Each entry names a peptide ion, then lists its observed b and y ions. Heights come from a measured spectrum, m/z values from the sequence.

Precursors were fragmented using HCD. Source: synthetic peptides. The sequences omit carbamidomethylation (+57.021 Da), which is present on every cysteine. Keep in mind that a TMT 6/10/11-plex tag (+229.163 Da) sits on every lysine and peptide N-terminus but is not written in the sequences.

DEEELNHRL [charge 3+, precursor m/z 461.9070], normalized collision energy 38
603.282 (100) = b3
474.240 (94) = b2
539.305 (93) = y4
732.325 (63) = b4
425.262 (52) = y3
345.197 (48) = b1
652.389 (22) = y5
288.203 (21) = y2
213.135 (18) = y3++
270.156 (12) = y4++
326.698 (5) = y5++
781.432 (5) = y6
845.409 (4) = b5
132.102 (1) = y1
959.452 (1) = b6

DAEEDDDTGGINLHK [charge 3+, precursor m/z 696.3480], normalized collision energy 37
513.335 (100) = y2
376.276 (89) = y1
257.171 (61) = y2++
1234.491 (37) = b10
1019.400 (32) = b7
740.462 (30) = y4
545.277 (29) = b3
626.419 (24) = y3
789.346 (22) = b5
674.319 (21) = b4
904.373 (19) = b6
370.734 (16) = y4++
345.197 (15) = b1
416.234 (13) = b2
313.713 (12) = y3++
534.822 (8) = y8++
1177.469 (7) = b9
455.787 (6) = y6++
484.298 (6) = y7++
1120.448 (6) = b8
427.276 (5) = y5++
1461.618 (5) = b12
967.589 (4) = y7
1347.575 (4) = b11
592.335 (3) = y9++
910.567 (3) = y6
853.546 (2) = y5
649.849 (1) = y10++
1068.636 (1) = y8
1574.702 (1) = b13

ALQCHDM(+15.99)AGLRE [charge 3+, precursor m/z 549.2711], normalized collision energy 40
542.350 (100) = b3
414.291 (67) = b2
702.381 (59) = b4
477.737 (53) = b6++
301.207 (37) = b1
545.304 (35) = y5
474.267 (18) = y4
420.223 (13) = b5++
692.340 (9) = y6
807.367 (8) = y7
551.255 (7) = b7++
615.284 (5) = b9++
304.162 (4) = y2
417.246 (4) = y3
148.060 (3) = y1
472.716 (3) = y8++
944.425 (3) = y8
954.466 (2) = b6
586.773 (1) = b8++
839.440 (1) = b5
1104.456 (1) = y9

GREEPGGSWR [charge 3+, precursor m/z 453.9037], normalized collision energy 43
659.326 (100) = y6
175.119 (86) = y1
562.273 (75) = y5
351.193 (37) = b4++
222.150 (32) = b2++
456.740 (22) = b7++
505.252 (22) = y4
286.671 (20) = b3++
500.256 (18) = b8++
330.167 (14) = y6++
287.192 (10) = b1
361.198 (10) = y2
428.230 (9) = b6++
593.296 (8) = b9++
917.411 (8) = y8
788.369 (7) = y7
399.719 (4) = b5++
701.378 (4) = b4
572.335 (3) = b3

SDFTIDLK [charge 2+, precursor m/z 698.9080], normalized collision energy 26
489.360 (100) = y2
908.456 (100) = b6
432.229 (50) = b2
965.587 (38) = y6
376.276 (19) = y1
604.387 (17) = y3
680.345 (14) = b4
579.298 (12) = b3
818.518 (12) = y5
793.429 (10) = b5
1021.540 (10) = b7
717.471 (9) = y4
1080.614 (9) = y7
317.202 (8) = b1

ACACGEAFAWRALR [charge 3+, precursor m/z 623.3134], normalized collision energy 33
495.785 (100) = y8++
175.119 (84) = y1
878.370 (51) = b6
847.411 (40) = b13++
949.407 (33) = b7
532.275 (28) = b3
749.327 (26) = b5
692.306 (25) = b4
784.366 (24) = y13++
790.869 (23) = b12++
461.238 (18) = b2
359.240 (17) = y3
301.207 (16) = b1
460.267 (8) = y7++
588.817 (8) = y10++
668.833 (8) = y11++
704.351 (8) = y12++
1167.512 (6) = b9
288.203 (5) = y2
386.732 (5) = y6++
351.214 (4) = y5++
772.458 (4) = y6
990.563 (4) = y8
1096.475 (4) = b8
701.421 (3) = y5
515.341 (2) = y4

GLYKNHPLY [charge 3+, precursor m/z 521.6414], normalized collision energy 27
586.353 (100) = b6++
517.824 (24) = b5++
392.218 (15) = y3
295.165 (2) = y2
460.802 (2) = b4++